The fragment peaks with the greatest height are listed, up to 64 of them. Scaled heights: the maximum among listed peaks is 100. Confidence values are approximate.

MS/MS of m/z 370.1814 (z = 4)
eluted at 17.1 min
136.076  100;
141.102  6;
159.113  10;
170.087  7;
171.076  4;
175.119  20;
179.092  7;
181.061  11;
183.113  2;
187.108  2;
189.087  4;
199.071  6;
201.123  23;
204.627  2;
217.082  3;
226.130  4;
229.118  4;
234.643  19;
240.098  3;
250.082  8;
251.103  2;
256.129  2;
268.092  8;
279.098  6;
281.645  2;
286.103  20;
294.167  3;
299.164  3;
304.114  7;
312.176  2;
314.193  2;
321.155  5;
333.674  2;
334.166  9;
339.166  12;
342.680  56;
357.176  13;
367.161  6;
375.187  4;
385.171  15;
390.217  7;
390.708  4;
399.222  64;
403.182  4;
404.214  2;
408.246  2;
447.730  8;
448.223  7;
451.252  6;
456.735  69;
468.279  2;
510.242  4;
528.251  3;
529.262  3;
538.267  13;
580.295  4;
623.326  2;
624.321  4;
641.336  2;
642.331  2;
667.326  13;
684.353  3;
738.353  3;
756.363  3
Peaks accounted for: 136.076 immonium Y, 159.113 internal SV-CO, 175.119 y1, 183.113 internal IS-H2O, 187.108 internal SV, 189.087 a2, 199.071 b2-H2O, 201.123 internal IS, 217.082 b2, 226.130 y3-NH3^2+, 229.118 internal DI, 234.643 y3^2+, 251.103 internal YD-CO, 279.098 internal YD, 286.103 b3-H2O, 294.167 internal HR, 299.164 y4^2+, 304.114 b3, 314.193 y2-NH3, 333.674 y5-H2O^2+, 334.166 y5-NH3^2+, 342.680 y5^2+, 375.187 a4, 385.171 b4-H2O, 390.217 y6-H2O^2+, 390.708 y6-NH3^2+, 399.222 y6^2+, 403.182 b4, 447.730 y7-H2O^2+, 448.223 y7-NH3^2+, 451.252 y3-NH3, 456.735 y7^2+, 468.279 y3, 510.242 internal SEHR, 529.262 y8-H2O^2+, 538.267 y8^2+, 580.295 y4-NH3, 667.326 y5-NH3, 684.353 y5
Best candidate: ESSVYDISEHRR 0.99
Modifications: none
Formula: C61H96N20O23
Calculated mass: 1476.6957 Da
Bond coverage: 9 of 11
From protein: Glutamate receptor ionotropic, NMDA 2B (Grin2b, Q01097)
Taxon: Mus musculus
Order not shown by the fragments: E1-S2, H10-R11

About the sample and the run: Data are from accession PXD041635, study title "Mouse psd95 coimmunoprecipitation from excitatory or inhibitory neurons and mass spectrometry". Biological source: Mus musculus. Experimental condition: genotype: PSD95-GFP knock-in, Cre in vGAT inhibitory neurons; neuron type: inhibitory; extract: GFP nanobody pull-down of PSD95 complexes. The protease used was trypsin. Spectra from LTQ, fragmentation method HCD.